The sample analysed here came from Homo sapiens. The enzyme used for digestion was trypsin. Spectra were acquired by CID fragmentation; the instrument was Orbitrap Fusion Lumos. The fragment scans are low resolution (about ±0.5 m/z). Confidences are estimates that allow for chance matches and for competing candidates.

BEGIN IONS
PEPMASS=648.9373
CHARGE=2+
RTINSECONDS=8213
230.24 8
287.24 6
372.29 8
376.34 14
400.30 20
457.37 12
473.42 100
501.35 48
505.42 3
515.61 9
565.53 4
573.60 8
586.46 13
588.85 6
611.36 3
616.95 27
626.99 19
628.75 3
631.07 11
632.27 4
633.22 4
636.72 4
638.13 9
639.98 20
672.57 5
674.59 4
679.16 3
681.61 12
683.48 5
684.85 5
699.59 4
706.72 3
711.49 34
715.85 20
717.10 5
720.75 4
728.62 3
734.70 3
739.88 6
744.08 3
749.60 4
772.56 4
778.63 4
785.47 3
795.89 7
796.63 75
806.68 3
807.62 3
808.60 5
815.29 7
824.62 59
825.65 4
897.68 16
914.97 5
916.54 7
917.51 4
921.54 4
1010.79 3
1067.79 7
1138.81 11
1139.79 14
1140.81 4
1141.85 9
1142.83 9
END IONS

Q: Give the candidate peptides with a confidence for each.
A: (+229.16)-GLTPLLPK(+229.16)
Match probability: 99%
Competing matches: -

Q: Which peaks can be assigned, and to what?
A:
- y1, 376.34
- y3, 586.46
- y4, 699.59
- y5, 796.63
- y6, 897.68
- y7, 1010.79
- b1, 287.24
- b2, 400.30
- b3, 501.35
- b5, 711.49
- b6, 824.62
- b7, 921.54
- y5-H2O, 778.63
- b6-H2O, 806.68
- a2, 372.29
- a5, 683.48
- y2 or a3, 473.42
- parent-H2O++, 639.98
- b6 iso1, 825.65

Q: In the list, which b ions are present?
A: b1, b2, b3, b5, b6 and b7.

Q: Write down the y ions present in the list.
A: y1, y3, y4, y5, y6 and y7.

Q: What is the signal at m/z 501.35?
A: What appears at m/z 501.35 is b3, namely the first 3 residues (GLT), charge 1+.

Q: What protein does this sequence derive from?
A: Isoform 4 of Microtubule-associated protein 4 (MAP4, P27816-4), residues 379 to 386 (shared; other genes: 1).